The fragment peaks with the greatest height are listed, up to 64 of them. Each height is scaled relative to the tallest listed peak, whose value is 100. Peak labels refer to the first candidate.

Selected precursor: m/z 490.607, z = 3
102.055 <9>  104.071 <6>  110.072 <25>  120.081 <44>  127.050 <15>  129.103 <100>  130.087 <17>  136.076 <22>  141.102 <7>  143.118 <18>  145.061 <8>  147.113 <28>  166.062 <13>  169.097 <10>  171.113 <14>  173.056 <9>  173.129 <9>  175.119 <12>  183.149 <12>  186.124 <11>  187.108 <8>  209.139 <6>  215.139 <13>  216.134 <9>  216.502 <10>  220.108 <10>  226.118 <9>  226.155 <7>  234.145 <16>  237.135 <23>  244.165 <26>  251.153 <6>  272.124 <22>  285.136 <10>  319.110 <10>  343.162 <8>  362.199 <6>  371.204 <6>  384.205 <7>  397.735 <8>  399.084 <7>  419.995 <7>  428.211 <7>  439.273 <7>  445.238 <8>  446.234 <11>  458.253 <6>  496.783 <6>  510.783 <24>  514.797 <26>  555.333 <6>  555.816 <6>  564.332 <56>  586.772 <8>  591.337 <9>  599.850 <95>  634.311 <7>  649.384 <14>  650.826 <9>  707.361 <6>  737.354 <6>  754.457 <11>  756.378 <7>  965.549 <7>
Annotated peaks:
y1-H2O: 129.103
y1-NH3: 130.087
a2: 145.061
y1: 147.113
b2: 173.056
y2-H2O: 216.134
y2: 234.145
b3: 272.124
b4: 343.162
y4-NH3: 428.211
y4: 445.238
y8++: 458.253
y9++: 514.797
y10-NH3++: 555.816
y10++: 564.332
y11-NH3++: 591.337
y11++: 599.850
y12++: 649.384
Call: GDVAVIRINSPNSK
Estimated probability: 0.99
Molecular formula: C62H108N20O21
Matched intensity: 46%
Bond coverage: 8 of 13
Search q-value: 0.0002
Species: Mus musculus
Neutral mass: 1468.799 Da
Residues whose order the peaks leave open: G1-D2, R7-S10, P11-N12

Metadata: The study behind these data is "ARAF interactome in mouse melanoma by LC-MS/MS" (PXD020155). The biological material was derived from Mus musculus. The study asks which proteins bind ARAF in NRAS-mutated mouse melanoma cells. Endogenous ARAF was immunoprecipitated from ARAF-only cells (BRAF and CRAF double knockout, 5 replicates) and from control cells with shRNA knockdown of ARAF (4 replicates). The immune complexes were compared by label-free quantitative LC-MS/MS. Experimental condition: strain: NRAS-mutated mouse melanoma cells; material: cultured melanoma cells; medium: HAM F-12 with 10% fetal bovine serum; extract: anti-ARAF immunoprecipitation, on-bead tryptic digest. Digestion enzyme: trypsin. The mass spectrometer used was Q Exactive HF-X, with HCD as the fragmentation method.